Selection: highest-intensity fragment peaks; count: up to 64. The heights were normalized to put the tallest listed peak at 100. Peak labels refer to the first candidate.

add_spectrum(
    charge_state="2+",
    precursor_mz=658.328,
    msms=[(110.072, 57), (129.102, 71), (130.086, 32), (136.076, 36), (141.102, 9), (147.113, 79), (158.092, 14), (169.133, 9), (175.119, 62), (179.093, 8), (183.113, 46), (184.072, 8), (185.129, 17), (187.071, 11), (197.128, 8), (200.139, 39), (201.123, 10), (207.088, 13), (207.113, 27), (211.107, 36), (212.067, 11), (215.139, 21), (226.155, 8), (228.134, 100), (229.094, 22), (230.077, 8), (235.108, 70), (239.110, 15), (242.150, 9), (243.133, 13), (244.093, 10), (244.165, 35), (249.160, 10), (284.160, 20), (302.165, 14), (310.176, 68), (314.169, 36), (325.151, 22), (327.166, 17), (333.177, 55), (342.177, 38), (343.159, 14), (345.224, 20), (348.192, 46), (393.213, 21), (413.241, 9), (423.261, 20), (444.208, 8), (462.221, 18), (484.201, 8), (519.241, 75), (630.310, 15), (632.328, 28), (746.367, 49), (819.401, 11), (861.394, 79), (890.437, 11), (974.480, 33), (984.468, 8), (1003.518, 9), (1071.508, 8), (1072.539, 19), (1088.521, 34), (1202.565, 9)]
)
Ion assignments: 147.113 y1, 333.177 y3, 462.221 y4, 519.241 y5, 632.328 y6, 746.367 y7, 861.394 y8, 974.480 y9, 1088.521 y10, 1202.565 y11, 228.134 b2, 342.177 b3, 129.102 y1-H2O, 130.086 y1-NH3, 444.208 y4-H2O, 211.107 b2-NH3, 325.151 b3-NH3, 200.139 a2, 187.071 int(GE), 229.094 int(NN), 230.077 int(DN), 244.093 int(GEG), 343.159 int(NLD)
Peptide candidates:
  LNNLDNLGEGEK (confidence 99%)
PTMs: none | Chemical formula: C54H90N16O22 | Intensity explained: 50% | Bond coverage: 10 of 11 | Measured neutral mass: 1314.641 Da

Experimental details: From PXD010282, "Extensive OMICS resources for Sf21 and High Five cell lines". The study covers Spodoptera frugiperda and Trichoplusia ni. Conditions of this sample: strain: Sf21; material: cells; extract: tryptic peptides, high pH reversed-phase prefractionated; method: MaxQuant Andromeda peak list, HCD FTMS. The proteins had been digested by trypsin. The peak lists were processed by MaxQuant, which moves fragments of known charge to their 1+ m/z.